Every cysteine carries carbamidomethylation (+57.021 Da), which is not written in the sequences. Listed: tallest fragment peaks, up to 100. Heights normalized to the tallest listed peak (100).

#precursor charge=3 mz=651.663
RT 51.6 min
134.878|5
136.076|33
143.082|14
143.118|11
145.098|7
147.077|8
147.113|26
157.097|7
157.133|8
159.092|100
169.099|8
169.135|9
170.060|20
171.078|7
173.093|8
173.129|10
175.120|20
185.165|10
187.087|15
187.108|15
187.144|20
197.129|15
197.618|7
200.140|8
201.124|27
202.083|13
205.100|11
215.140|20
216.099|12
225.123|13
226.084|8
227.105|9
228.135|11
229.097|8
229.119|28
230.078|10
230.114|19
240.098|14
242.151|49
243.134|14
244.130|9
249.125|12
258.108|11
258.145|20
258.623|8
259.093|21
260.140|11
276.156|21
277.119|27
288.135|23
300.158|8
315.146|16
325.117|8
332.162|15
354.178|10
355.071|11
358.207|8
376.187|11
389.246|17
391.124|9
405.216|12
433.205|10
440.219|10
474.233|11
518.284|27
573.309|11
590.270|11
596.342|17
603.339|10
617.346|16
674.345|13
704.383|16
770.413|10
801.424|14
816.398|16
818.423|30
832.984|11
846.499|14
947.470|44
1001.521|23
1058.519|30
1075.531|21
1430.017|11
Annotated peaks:
  159.092 Imm-W
  242.151 b(2)
  947.470 y(8)
  136.076 Imm-Y
  818.423 y(7)
  518.284 y(4)
  147.113 y(1)
  1075.531 y(9)
  276.156 y(2)
  258.145 y(2)-H2O
  389.246 y(3)
  704.383 y(6)
  617.346 y(5)
  225.123 b(2)-NH3
  674.345 b(6)-H2O
  405.216 b(3)
  474.233 y(8)++
  573.309 b(5)-H2O
Potential peptides: {"IQYSVTWQENSVEIEK": "high"}
Theoretical neutral mass: 1951.9527 Da
Intensity explained: 36%
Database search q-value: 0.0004
Precursor neutral mass: 1951.967 Da
Order not shown by the fragments: I1-Q2, S4-W7

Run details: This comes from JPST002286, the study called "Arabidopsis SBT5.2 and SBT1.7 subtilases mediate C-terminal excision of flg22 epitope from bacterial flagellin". The study sought Arabidopsis apoplastic proteases that cleave bacterial flagellin at the C-terminus of the flg22 epitope. Proteins secreted into submerged culture medium were separated by native two-dimensional electrophoresis, active gel pieces were found with a fluorescence-quenching substrate and identified by in-gel digestion proteomics. Flagellin digests made with medium from wild-type and subtilase mutant plants were compared, and the leaf apoplast proteome was compared with the submerged culture medium proteome. The proteins had been digested by trypsin. Mass spectrometer Q Exactive, fragmentation HCD.